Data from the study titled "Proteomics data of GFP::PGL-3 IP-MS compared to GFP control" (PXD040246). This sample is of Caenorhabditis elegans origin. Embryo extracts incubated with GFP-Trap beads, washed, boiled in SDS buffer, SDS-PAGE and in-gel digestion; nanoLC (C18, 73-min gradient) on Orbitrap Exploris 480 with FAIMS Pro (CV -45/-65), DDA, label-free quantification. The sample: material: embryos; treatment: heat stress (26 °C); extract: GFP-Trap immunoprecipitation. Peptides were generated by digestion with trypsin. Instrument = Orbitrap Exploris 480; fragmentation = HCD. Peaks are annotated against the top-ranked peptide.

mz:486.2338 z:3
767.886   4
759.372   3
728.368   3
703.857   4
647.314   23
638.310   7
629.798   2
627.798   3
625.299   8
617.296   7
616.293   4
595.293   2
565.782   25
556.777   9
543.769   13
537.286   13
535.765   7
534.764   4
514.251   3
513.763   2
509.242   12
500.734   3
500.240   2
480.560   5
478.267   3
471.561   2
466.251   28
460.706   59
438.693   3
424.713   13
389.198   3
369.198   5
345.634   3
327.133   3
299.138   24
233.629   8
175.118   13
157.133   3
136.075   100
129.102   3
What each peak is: 175.118 = y1 +R | 369.198 = y3 +GH | 466.251 = y4 +P | 233.629 = y4(2+) | 537.286 = y5 +A | 345.634 = y6(2+) +D[+37.9469] | 509.242 = y9(2+) +TII | 565.782 = y10(2+) +I | 647.314 = y11(2+) +Y | 327.133 = b2 +YY | 500.240 = y9-H2O(2+) | 556.777 = y10-H2O(2+) | 638.310 = y11-H2O(2+) | 299.138 = a2 | 480.560 = precursor-NH3(3+) | 136.075 = imm(Y)
Candidate: YYITIIDAPGHR plus a calcium ion in place of two protons (+37.947 Da), site not determined
ID confidence: fairly high
Runners-up: nothing close
Source protein: Elongation factor 1-alpha (eef-1A.1, P53013)
Position in protein: 85-96
Species: Caenorhabditis elegans
Precursor neutral mass: 1455.680 Da